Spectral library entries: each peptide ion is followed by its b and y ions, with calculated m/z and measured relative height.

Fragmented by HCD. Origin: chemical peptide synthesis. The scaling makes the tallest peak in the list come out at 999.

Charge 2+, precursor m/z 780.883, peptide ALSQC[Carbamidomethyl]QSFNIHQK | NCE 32
147.113/121 = y1
185.128/684 = b2
272.160/172 = b3
275.171/343 = y2
400.219/55 = b4
412.230/999 = y3
525.314/209 = y4
560.250/79 = b5
581.277/224 = y9++
639.357/351 = y5
645.306/84 = y10++
688.308/34 = b6
688.822/276 = y11++
745.364/42 = y12++
786.426/348 = y6
873.458/800 = y7
1001.516/351 = y8
1036.452/43 = b9
1149.536/52 = b10
1161.547/846 = y9
1286.595/80 = b11
1289.606/116 = y10
1376.638/257 = y11
1414.653/27 = b12

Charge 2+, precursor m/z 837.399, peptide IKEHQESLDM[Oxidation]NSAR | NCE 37
175.119/999 = y1
242.186/549 = b2
246.156/281 = y2
333.188/274 = y3
371.229/441 = b3
447.231/431 = y4
508.288/769 = b4
594.266/595 = y5
636.346/359 = b5
652.288/897 = y11++
709.293/382 = y6
765.389/173 = b6
780.857/212 = y13++
822.377/280 = y7
909.409/759 = y8
965.505/229 = b8
1038.452/893 = y9
1080.532/342 = b9
1166.511/844 = y10
1303.570/462 = y11
1432.612/260 = y12

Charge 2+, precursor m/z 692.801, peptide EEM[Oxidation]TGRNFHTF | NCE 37
166.086/931 = y1
259.092/625 = b2
267.134/999 = y2
404.193/379 = y3
406.128/141 = b3
610.262/121 = b10++
834.341/399 = b7
878.427/314 = y7
979.474/527 = y8
981.409/923 = b8

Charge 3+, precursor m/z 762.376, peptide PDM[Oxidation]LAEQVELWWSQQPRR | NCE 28
175.119/78 = y1
213.087/294 = b2
360.122/461 = b3
473.206/144 = b4
544.244/97 = b5
572.294/96 = y8++
628.836/104 = y9++
693.357/159 = y10++
742.891/189 = y11++
806.921/289 = y12++
871.442/924 = y13++
906.961/999 = y14++
963.503/781 = y15++
1037.020/396 = y16++
1094.534/541 = y17++

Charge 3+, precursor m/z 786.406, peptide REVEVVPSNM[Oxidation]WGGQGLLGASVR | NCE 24
175.119/70 = y1
274.187/38 = y2
361.219/96 = y3
489.278/398 = y5
505.767/48 = b9++
579.285/327 = b10++
600.828/106 = y12++
602.362/283 = y6
613.330/195 = b5
672.324/130 = b11++
674.346/83 = y13++
700.835/130 = b12++
712.399/999 = b6
715.446/59 = y7
772.468/342 = y8
821.886/144 = b15++
823.409/657 = y16++
878.428/110 = b16++
900.526/88 = y9
957.548/170 = y10
963.481/69 = b18++
1010.527/106 = b9
1014.569/388 = y11
1157.562/183 = b10
1200.648/142 = y12

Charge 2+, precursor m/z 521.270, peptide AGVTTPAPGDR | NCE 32
129.066/11 = b2
175.119/58 = y1
228.134/72 = b3
290.146/3 = y2
306.659/122 = y6++
329.182/51 = b4
347.167/3 = y3
357.182/24 = y7++
430.230/27 = b5
444.220/118 = y4
515.257/40 = y5
598.320/2 = b7
612.310/999 = y6
713.358/195 = y7
814.405/255 = y8
913.474/3 = y9
970.495/5 = y10

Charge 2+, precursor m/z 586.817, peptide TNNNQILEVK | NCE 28
147.113/476 = y1
216.098/587 = b2
246.181/645 = y2
330.141/103 = b3
375.224/525 = y3
444.184/97 = b4
479.272/81 = y8++
488.308/596 = y4
536.293/71 = y9++
572.242/121 = b5
601.392/410 = y5
685.326/65 = b6
729.451/254 = y6
798.410/28 = b7
843.493/399 = y7
927.453/51 = b8
957.536/999 = y8
1026.521/38 = b9
1071.579/42 = y9

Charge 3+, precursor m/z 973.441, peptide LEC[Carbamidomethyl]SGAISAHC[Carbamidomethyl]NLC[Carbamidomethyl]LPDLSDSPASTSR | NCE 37
175.119/142 = y1
243.134/214 = b2
262.151/53 = y2
363.199/57 = y3
403.165/88 = b3
450.231/61 = y4
521.268/51 = y5
618.321/219 = y6
705.353/999 = y7
707.316/56 = b13++
820.380/171 = y8
907.412/371 = y9
1020.496/441 = y10
1135.523/178 = y11
1232.575/717 = y12

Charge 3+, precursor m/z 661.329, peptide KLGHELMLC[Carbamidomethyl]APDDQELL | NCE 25
132.102/195 = y1
245.186/159 = y2
339.700/13 = b6++
405.221/12 = b7++
461.763/40 = b8++
541.778/36 = b9++
577.296/135 = b10++
617.314/37 = y5
683.336/58 = b12++
740.850/127 = b13++
804.879/270 = b14++
809.434/17 = b7
829.394/25 = y7
869.400/999 = b15++
922.518/40 = b8
925.942/313 = b16++
1153.586/66 = b10

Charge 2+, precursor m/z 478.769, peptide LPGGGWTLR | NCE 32
175.119/44 = y1
211.144/110 = b2
268.166/8 = b3
288.169/1 = y4++
288.203/10 = y2
325.187/3 = b4
345.190/1 = y6++
382.208/1 = b5
389.251/33 = y3
422.227/999 = y8++
568.288/1 = b6
575.330/20 = y4
632.352/31 = y5
669.336/5 = b7
689.373/124 = y6
746.394/547 = y7
843.447/133 = y8

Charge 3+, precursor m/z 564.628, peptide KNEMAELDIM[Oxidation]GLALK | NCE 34
147.113/302 = y1
243.145/94 = b2
260.197/238 = y2
324.691/30 = y6++
331.234/298 = y3
352.158/27 = b6++
372.188/146 = b3
381.233/146 = y7++
444.318/76 = y4
495.289/19 = y9++
501.340/732 = y5
503.228/188 = b4
574.265/431 = b5
648.375/858 = y6
703.308/999 = b6
761.459/313 = y7
816.392/168 = b7
876.486/410 = y8
931.419/721 = b8
989.570/57 = y9
1044.503/81 = b9

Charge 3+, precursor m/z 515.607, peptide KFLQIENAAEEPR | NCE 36
136.589/18 = y2++
175.119/145 = y1
259.160/28 = b4++
272.172/999 = y2
276.171/38 = b2
301.151/7 = y5++
380.224/7 = b6++
401.214/236 = y3
472.764/39 = b8++
517.313/185 = b4
530.257/692 = y4
601.294/645 = y5
630.397/200 = b5
672.331/200 = y6
759.440/98 = b6
786.374/264 = y7
873.483/125 = b7
915.417/50 = y8
944.520/61 = b8
1015.557/6 = b9
1028.501/7 = y9